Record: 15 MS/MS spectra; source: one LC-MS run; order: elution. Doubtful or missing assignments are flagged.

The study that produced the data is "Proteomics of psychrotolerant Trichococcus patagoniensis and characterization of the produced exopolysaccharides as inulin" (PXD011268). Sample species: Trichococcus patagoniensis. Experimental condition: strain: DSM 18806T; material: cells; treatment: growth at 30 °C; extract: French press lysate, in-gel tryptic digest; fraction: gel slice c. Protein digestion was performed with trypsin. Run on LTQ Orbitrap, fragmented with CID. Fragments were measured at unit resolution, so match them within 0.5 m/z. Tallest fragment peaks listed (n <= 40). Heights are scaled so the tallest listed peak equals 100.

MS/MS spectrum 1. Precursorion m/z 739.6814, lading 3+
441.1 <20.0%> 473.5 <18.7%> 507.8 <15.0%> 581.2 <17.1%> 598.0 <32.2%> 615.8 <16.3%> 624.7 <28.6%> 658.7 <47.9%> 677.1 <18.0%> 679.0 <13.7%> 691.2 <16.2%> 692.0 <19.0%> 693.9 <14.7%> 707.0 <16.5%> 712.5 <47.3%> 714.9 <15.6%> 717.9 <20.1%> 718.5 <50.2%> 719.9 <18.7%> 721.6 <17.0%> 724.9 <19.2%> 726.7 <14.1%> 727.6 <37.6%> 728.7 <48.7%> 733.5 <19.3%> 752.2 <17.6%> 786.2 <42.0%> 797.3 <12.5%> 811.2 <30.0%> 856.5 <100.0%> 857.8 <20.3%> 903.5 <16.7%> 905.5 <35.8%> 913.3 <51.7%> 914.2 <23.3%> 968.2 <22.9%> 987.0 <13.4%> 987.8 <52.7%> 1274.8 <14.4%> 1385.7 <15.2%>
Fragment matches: none
Sequence: not identified

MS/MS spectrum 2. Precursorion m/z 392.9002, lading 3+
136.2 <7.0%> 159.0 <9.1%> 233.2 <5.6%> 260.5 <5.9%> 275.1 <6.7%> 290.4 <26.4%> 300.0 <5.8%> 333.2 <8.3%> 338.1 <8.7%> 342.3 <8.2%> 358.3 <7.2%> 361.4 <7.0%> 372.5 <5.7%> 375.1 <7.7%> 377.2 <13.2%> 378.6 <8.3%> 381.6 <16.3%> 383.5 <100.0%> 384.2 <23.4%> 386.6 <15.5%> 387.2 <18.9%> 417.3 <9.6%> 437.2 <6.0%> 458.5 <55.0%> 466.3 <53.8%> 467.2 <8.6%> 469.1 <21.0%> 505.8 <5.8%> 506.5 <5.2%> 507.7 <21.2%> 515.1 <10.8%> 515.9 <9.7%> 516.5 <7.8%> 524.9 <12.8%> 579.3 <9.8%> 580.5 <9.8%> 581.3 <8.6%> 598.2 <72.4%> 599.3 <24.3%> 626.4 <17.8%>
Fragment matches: none
Sequence: no reliable match

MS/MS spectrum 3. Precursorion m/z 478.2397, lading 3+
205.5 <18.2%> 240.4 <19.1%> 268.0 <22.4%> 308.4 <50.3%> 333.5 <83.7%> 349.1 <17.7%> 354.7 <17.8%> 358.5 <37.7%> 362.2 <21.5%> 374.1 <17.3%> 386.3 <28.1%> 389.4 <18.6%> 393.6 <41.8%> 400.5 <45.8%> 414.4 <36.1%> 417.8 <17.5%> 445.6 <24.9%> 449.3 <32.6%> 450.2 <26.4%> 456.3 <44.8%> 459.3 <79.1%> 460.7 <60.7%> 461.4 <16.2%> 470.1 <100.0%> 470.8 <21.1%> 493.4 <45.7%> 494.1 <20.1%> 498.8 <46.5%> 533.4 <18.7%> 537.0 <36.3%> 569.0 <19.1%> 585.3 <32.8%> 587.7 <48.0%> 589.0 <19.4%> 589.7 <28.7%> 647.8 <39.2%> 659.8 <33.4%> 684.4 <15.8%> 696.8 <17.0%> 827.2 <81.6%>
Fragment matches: none
Sequence: no reliable match

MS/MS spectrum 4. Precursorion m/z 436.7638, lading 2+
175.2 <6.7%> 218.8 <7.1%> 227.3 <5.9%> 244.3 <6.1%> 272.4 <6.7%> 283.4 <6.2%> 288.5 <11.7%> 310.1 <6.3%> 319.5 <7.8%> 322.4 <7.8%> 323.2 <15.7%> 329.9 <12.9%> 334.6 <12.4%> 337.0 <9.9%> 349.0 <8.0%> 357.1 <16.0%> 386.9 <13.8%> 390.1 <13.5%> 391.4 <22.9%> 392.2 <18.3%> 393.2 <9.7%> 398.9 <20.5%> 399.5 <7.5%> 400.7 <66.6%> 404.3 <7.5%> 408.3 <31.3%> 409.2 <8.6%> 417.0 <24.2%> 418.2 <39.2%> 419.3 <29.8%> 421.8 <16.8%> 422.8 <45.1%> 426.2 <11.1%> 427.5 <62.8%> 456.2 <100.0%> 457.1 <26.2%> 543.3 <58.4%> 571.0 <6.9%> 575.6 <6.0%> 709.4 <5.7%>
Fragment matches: none
Sequence: no peptide assigned

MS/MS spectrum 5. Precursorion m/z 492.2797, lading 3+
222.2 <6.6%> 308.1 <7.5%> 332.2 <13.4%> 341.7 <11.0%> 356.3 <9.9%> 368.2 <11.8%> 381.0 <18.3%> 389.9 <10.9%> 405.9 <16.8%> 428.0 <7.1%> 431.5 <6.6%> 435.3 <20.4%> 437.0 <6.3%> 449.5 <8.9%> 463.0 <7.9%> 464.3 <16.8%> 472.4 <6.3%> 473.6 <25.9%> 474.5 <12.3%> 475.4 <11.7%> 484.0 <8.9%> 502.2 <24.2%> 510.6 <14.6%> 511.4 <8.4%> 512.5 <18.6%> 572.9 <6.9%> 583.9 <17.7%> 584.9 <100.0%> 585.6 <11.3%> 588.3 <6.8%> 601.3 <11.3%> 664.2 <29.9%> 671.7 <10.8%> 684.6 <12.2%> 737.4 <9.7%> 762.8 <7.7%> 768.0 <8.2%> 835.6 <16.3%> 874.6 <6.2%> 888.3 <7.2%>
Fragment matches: y4 = 472.4, b5 = 664.2, b7 = 874.6, b8^2 = 502.2, y3-NH3 = 356.3, y5 or b10^2 = 601.3
Sequence: RVNM[+15.9949]FPLEVVVR
Probability correct: 0.90
PTMs: oxidation on M4 | Monoisotopic mass: 1473.8126 Da | From protein: Phosphoribosylaminoimidazole-succinocarboxamide synthase (purC, A0A2T5IIL1) | Residues: 83-94 | Protein's organism: Trichococcus patagoniensis

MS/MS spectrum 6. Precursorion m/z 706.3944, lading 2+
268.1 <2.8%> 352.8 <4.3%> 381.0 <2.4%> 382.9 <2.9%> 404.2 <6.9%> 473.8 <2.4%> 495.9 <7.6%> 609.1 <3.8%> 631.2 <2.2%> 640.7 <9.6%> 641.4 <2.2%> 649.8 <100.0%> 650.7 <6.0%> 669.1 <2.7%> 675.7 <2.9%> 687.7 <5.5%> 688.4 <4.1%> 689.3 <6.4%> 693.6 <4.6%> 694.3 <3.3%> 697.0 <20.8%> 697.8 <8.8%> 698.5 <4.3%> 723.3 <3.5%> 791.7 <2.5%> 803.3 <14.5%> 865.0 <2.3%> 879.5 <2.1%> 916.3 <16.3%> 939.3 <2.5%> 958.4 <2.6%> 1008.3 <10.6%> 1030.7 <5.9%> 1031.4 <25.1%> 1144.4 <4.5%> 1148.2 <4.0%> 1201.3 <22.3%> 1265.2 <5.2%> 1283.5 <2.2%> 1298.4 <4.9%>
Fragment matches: none
Sequence: unassigned

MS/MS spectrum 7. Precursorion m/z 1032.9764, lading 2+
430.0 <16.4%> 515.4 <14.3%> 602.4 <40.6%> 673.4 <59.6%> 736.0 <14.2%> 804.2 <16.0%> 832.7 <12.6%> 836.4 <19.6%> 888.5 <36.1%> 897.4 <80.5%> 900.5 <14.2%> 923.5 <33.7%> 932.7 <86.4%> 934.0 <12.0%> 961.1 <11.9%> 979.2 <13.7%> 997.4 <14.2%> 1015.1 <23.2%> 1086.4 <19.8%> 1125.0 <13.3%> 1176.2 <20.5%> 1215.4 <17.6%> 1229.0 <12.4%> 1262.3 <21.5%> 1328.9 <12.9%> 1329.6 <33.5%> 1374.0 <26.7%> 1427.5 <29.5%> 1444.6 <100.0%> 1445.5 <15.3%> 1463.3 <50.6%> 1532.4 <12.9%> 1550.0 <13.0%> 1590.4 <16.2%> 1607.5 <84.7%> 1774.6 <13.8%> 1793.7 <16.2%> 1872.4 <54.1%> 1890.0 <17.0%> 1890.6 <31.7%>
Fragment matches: none
Sequence: unidentified

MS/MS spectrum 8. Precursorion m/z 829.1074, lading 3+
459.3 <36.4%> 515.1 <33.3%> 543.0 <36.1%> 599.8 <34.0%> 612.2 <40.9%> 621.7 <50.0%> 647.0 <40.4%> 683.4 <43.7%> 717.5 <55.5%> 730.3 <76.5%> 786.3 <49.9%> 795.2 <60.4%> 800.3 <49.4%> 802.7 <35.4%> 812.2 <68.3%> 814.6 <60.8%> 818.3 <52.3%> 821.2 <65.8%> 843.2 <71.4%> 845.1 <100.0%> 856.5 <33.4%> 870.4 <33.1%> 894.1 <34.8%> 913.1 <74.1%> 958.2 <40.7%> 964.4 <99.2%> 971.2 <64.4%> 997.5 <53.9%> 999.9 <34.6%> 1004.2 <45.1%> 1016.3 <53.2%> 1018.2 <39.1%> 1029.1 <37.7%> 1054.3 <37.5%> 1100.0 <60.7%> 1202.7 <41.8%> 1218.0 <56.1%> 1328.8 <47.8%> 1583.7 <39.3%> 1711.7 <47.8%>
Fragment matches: none
Sequence: no confident match

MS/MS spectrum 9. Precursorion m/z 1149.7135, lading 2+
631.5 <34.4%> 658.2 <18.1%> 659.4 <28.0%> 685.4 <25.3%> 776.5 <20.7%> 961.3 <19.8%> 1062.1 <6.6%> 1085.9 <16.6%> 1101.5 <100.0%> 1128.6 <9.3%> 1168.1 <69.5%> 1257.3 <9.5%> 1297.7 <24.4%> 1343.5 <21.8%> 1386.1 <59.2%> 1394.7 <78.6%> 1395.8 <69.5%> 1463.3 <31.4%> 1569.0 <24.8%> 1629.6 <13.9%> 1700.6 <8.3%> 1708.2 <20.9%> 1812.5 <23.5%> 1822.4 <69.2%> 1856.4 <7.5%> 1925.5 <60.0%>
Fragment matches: none
Sequence: not identified

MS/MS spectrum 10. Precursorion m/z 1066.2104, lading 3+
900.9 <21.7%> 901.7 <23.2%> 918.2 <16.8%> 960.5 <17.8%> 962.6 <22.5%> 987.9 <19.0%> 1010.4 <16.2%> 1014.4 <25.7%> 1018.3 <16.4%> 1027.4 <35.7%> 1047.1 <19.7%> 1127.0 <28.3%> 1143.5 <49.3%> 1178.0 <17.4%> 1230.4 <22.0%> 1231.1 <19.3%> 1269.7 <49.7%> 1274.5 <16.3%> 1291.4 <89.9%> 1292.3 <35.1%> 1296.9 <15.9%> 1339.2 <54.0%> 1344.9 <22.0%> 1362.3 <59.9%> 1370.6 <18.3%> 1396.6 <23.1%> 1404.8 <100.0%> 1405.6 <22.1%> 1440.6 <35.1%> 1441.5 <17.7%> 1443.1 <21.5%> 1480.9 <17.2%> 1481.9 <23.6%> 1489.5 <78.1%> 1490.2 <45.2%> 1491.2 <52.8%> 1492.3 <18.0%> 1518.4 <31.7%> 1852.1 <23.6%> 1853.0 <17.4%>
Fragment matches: y10 = 1014.4, y11 = 1143.5, y12 = 1230.4, y19^2 = 1010.4, y24^2 = 1296.9, b9 = 1047.1, b11 = 1291.4, b12 = 1362.3, b18^2 = 1027.4, b22^2 = 1269.7, b25^2 = 1404.8, b26^2 = 1440.6, b27^2 = 1490.2, y23-H2O^2 = 1231.1, b11-NH3 = 1274.5, b18-H2O^2 = 1018.3, b11 iso1 = 1292.3
Sequence: QFVTQNDTLMIAEFDVNSELNQSAIAVAK
Probability correct: 0.90
PTMs: none | Monoisotopic mass: 3195.5758 Da | From protein: Amino acid ABC transporter substrate-binding protein (PAAT family) (C8U37_11459, A0A2T5IHJ0) | Residues: 215-243 | Protein's organism: Trichococcus patagoniensis

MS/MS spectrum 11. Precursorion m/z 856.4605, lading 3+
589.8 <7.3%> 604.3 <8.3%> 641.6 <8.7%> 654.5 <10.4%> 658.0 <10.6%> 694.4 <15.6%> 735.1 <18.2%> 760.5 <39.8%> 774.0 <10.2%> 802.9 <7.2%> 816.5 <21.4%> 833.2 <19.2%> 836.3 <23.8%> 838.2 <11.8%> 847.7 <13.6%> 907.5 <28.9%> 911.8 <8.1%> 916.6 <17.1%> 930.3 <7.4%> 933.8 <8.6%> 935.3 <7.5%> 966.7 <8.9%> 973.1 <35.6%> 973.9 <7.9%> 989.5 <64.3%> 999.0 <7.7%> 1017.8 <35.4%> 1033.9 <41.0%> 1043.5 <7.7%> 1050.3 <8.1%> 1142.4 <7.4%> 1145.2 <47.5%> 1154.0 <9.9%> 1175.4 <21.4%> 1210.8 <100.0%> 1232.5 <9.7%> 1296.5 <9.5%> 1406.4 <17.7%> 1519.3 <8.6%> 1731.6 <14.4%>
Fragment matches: y6 = 604.3, y7 = 735.1, y8 = 836.3, y9 = 935.3, y15^2 = 802.9, y18^2 = 989.5, b12 = 1406.4, b13 = 1519.3, b13^2 = 760.5, b14^2 = 816.5, b15 = 1731.6, b16^2 = 916.6, b18^2 = 1017.8, b22^2 = 1210.8, b17-H2O^2 = 973.1, b21-H2O^2 = 1145.2
Sequence: VLFTEPYLNNSQIIVTMADSAIK
Probability correct: 0.90
PTMs: none | Monoisotopic mass: 2566.3353 Da | From protein: Amino acid ABC transporter substrate-binding protein (PAAT family) (C8U37_101157, A0A2T5IR72) | Residues: 115-137 | Protein's organism: Trichococcus patagoniensis

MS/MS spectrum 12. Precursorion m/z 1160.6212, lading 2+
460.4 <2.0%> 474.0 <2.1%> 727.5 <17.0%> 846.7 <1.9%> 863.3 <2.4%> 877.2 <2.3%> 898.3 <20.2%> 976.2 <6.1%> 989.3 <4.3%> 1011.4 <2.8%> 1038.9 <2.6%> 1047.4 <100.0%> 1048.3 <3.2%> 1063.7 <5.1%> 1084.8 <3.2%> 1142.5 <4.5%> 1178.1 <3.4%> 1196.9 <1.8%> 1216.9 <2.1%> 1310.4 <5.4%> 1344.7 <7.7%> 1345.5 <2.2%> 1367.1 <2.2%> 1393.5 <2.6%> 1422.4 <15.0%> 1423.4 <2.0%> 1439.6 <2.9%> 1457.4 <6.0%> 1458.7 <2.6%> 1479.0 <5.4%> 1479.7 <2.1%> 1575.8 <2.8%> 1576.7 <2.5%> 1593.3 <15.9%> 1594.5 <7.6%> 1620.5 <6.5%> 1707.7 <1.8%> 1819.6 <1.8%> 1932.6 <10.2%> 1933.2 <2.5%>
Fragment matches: y6 = 727.5, y8 = 898.3, y9 = 1011.4, y10 = 1142.5, y13 = 1457.4, y14 = 1620.5, y19^2 = 1047.4, b8 = 863.3, b9 = 976.2, b11 = 1178.1, b13 = 1422.4, b14 = 1479.7, b17 = 1819.6, b18 = 1932.6, y13-H2O = 1439.6, b13 iso1 = 1423.4
Sequence: LLPGGYVYLSDMLGNPEILQK
Probability correct: 0.99
PTMs: none | Monoisotopic mass: 2319.2185 Da | From protein: Purine operon repressor PurR (C8U37_10353, A0A2T5IPD0) | Residues: 97-117 | Protein's organism: Trichococcus patagoniensis

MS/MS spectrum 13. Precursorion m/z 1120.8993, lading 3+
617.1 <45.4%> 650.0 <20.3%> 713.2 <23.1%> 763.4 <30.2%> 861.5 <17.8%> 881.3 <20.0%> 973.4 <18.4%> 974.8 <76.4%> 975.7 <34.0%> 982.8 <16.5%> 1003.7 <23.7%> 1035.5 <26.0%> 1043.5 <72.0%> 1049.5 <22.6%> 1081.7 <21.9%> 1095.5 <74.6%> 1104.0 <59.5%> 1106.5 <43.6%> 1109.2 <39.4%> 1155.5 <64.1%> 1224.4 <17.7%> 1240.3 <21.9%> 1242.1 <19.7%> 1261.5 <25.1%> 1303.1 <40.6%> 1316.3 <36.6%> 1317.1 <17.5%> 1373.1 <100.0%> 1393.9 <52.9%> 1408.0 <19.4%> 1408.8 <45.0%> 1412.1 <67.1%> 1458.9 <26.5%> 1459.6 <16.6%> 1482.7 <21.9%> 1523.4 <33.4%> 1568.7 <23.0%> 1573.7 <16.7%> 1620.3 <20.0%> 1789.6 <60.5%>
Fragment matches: y9 = 1035.5, y14 = 1568.7, y18^2 = 974.8, y19^2 = 1003.7, y21^2 = 1095.5, y26^2 = 1316.3, y27^2 = 1373.1, y28^2 = 1408.0, y29^2 = 1458.9, y30^2 = 1523.4, y31^2 = 1573.7, y31^3 = 1049.5, b6 = 617.1, b26^2 = 1261.5
Sequence: LTTETAIDALAAALGSVHGPYSGEPVLGFDEMK
Probability correct: 0.90
PTMs: none | Monoisotopic mass: 3359.6595 Da | From protein: Fructose-bisphosphate aldolase (C8U37_11733, A0A2T5IF45) | Residues: 164-196 | Protein's organism: Trichococcus patagoniensis

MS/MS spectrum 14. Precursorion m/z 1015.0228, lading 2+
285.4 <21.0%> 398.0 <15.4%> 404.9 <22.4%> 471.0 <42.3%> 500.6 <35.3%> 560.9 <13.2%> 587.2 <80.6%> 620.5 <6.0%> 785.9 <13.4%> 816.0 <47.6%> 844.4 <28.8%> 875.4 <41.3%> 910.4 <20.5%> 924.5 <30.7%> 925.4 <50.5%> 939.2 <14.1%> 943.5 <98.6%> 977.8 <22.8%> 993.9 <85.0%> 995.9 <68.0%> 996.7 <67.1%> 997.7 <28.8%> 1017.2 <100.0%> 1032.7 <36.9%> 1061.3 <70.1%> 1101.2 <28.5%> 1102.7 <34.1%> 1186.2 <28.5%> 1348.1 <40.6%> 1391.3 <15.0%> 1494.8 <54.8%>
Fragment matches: none
Sequence: no reliable match

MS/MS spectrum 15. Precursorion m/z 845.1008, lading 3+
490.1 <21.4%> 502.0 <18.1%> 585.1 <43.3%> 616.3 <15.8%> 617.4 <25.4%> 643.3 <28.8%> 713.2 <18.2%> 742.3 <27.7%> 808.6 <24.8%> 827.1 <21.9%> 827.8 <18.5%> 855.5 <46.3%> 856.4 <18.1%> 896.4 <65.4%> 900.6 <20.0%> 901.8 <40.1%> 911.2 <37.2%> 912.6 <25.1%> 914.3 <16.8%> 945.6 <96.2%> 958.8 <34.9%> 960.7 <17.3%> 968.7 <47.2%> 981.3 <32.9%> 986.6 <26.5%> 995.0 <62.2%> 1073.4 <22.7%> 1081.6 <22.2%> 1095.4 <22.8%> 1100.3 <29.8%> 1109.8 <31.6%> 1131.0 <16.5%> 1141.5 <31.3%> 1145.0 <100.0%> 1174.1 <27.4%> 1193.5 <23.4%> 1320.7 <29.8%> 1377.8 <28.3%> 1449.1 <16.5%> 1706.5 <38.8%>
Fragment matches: y6 = 643.3, y7 = 742.3, y8 = 855.5, y9 = 968.7, y16^2 = 911.2, b6 = 585.1, b7 = 713.2, b10 = 1073.4, b16^2 = 896.4, b17^2 = 945.6, b20^2 = 1109.8, b18-H2O^2 = 986.6, a9 = 914.3, y8 iso1 = 856.4
Sequence: ALDSVVQQTMTDFEIIVVNDAPK
Probability correct: 0.90
PTMs: none | Monoisotopic mass: 2532.2782 Da | From protein: Glycosyltransferase involved in cell wall biosynthesis (C8U37_10238, A0A2T5IQ25) | Residues: 21-43 | Protein's organism: Trichococcus patagoniensis